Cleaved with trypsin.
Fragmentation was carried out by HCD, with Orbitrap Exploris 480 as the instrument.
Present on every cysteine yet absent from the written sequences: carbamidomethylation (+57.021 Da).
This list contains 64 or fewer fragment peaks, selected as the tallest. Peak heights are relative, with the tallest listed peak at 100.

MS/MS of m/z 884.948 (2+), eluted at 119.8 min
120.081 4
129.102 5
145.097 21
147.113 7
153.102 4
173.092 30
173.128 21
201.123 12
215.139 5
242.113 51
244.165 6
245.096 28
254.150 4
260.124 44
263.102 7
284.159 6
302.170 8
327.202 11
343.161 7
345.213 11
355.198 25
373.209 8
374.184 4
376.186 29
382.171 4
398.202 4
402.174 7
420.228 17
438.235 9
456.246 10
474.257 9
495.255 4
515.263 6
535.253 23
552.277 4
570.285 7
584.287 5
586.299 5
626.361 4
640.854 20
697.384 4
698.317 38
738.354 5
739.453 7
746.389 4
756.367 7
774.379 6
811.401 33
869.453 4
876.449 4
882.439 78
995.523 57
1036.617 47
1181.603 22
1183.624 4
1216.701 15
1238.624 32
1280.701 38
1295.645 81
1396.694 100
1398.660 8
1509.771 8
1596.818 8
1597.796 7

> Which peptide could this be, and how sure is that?
TASITGGWIALYDCLK
Chance of being right: 99%

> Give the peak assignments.
y12 1396.694, y11 1295.645, y7 882.439, y8 995.523, b3-H2O 242.113, b3 260.124, y5 698.317, y6 811.401, y10 1238.624, b2 173.092, b4-H2O 355.198, y4 535.253, y9 1181.603, SI-CO internal 173.128, a2 145.097, y3 420.228, SI internal 201.123, a4 345.213, b5-H2O 456.246, b5 474.257, SIT internal 302.170, y14 1596.818, y13 1509.771, b4 373.209, y1 147.113, TGGW internal 402.174, b8-H2O 756.367, b7-H2O 570.285, SIT-H2O internal 284.159, b8 774.379, y1-H2O 129.102, IT internal 215.139, y13-H2O++ 746.389, b9-H2O 869.453

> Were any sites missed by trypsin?
No missed cleavages.

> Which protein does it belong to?
Ribonuclease PH (rph, Q1MMD1, Rhizobium johnstonii), residues 127 to 142 (other genes whose proteins hold it: 1).